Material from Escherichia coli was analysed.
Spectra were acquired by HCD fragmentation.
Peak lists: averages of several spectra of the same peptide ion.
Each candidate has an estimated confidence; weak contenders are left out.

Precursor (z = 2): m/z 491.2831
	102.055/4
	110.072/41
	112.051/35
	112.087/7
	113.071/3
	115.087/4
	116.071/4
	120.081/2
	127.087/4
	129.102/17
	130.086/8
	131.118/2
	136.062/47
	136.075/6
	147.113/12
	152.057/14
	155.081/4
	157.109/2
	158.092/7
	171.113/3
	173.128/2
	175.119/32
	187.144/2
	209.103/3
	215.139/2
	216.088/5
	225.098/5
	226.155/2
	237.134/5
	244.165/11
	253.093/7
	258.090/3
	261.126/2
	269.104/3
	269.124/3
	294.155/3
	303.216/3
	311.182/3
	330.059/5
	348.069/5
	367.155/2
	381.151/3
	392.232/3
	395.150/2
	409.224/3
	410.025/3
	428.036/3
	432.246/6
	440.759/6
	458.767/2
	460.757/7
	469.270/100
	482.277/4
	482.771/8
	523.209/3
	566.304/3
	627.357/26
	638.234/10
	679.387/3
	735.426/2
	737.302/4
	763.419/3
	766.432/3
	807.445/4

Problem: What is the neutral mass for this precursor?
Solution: Multiplying (m/z − 1.00728) by 2 gives a neutral mass of 980.552 Da.

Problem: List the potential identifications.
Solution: TPRPNLQR
Certainty: 99%
Also possible: n/a

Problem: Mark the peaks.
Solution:
175.12: y1
627.36: y5
482.77: parent-NH3(2+)
112.09: immonium R-NH3
158.09: y1-NH3
432.25: y7-NH3(2+)
440.76: y7(2+)
807.45: b7
482.28: parent-H2O(2+)
171.11: a2
679.39: b6
566.30: b5
392.23: y6(2+)
766.43: y6-NH3
157.11: y1-H2O

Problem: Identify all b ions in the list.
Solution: b5, b6 and b7.

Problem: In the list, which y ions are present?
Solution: y1, y5, y6 and y7.

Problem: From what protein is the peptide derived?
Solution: Glutathione S-transferase GstB (gstB, P0ACA7), residues 181 to 188.

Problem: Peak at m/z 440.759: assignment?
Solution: The peak at m/z 440.759 is y7(2+): the last 7 residues (PRPNLQR), charge 2+.